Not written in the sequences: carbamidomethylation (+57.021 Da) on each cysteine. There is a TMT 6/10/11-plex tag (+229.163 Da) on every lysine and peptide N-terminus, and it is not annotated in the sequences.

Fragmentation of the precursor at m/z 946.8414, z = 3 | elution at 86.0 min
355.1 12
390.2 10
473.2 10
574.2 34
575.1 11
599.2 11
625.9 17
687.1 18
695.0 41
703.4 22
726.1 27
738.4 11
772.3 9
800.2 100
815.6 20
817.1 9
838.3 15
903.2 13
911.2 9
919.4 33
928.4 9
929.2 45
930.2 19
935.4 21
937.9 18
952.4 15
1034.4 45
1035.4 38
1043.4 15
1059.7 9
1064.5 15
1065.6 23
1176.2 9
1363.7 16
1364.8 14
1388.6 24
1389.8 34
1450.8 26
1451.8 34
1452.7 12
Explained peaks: 574.2 -> y_3, 703.4 -> y_4, 1034.4 -> y_7, 1388.6 -> y_10, 695.0 -> y_10^2+, 738.4 -> y_11^2+, 838.3 -> b_5, 1064.5 -> b_7, 625.9 -> b_9^2+, 1363.7 -> b_10, 1450.8 -> b_11, 726.1 -> b_11^2+, 903.2 -> b_14^2+, 919.4 -> y_6-H2O, 935.4 -> y_15-H2O^2+, 1059.7 -> b_17-H2O^2+, 575.1 -> y_3 iso1, 1364.8 -> b_10 iso1
Possible identities: {"YMNSLLIGELSPEQPSFEPTK": "highly likely"}
PTMs: only the fixed ones
Monoisotopic mass: 2837.4927 Da
Share of listed intensity explained: 45%
Cleavages seen: 8 of 20
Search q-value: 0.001
Protein: Acyl-CoA (8-3)-desaturase (FADS1, O60427)
Precursor neutral mass: 2837.502 Da

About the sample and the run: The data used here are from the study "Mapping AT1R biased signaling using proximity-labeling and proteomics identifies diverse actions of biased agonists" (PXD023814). Species of origin: Homo sapiens. Recorded for this sample: material: cells (streptavidin-enriched proximity-labeled proteins); genotype: doxycycline-inducible AT1R-APEX overexpression; extract: biotin-streptavidin enrichment; method: TMT multiplexed labeling, Orbitrap. Peptides were produced with trypsin as the protease. Ions fragmented via CID. Fragment tolerance: 0.5 m/z.